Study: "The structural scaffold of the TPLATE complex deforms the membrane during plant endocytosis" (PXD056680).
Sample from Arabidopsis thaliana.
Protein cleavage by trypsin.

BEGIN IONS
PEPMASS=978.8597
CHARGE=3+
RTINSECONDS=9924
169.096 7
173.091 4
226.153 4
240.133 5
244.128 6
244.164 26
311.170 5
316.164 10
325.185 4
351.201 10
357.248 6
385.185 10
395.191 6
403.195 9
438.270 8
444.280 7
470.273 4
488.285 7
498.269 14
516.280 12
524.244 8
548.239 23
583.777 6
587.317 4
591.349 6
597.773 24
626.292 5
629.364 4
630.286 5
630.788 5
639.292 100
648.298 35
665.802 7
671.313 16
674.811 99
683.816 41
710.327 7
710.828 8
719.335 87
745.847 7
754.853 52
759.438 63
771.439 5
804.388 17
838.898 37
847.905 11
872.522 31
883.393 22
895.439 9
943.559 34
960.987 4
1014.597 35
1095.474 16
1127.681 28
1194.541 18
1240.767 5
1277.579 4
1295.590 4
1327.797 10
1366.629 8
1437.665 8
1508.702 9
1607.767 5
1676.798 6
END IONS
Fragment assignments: y2 +PK = 244.164, y3 +L = 357.248, y4 +S = 444.280, y5 +F = 591.349, y7 +PA = 759.438, y8 +L = 872.522, y9 +A = 943.559, y10 +A = 1014.597, y11 +L = 1127.681, y12 +I = 1240.767, y13 +S = 1327.797, b4 = 524.244, b5 +F = 671.313, b7 +PD = 883.393, b9 +PD = 1095.474, b9++ = 548.239, b10 +V = 1194.541, b10++ = 597.773, b11 +T = 1295.590, b11++ = 648.298, b12 +A = 1366.629, b12++ = 683.816, b13 +A = 1437.665, b13++ = 719.335, b14 +A = 1508.702, b14++ = 754.853, b15 +V = 1607.767, b15++ = 804.388, b16++ +S = 847.905, b18++ +IL = 960.987, y2-H2O = 226.153, b11-H2O = 1277.579, b11-H2O++ = 639.292, b12-H2O++ = 674.811, b13-H2O++ = 710.327, b14-H2O++ = 745.847, b16-H2O = 1676.798, b16-H2O++ = 838.898, b17-H2O++ = 895.439, PA internal = 169.096, TA internal = 173.091, TAA internal = 244.128, PAF internal = 316.164, PAFS internal = 403.195, PAFSL internal = 516.280, b13-H2O++ isotope = 710.828
Putative peptide: TDLH[Carbamidomethyl]FPDPDVTAAAVSILAALPAFSLPK
Conf.: 65%
Competing matches: TD[Carbamidomethyl]LHFPDPDVTAAAVSILAALPAFSLPK (prob. 5%)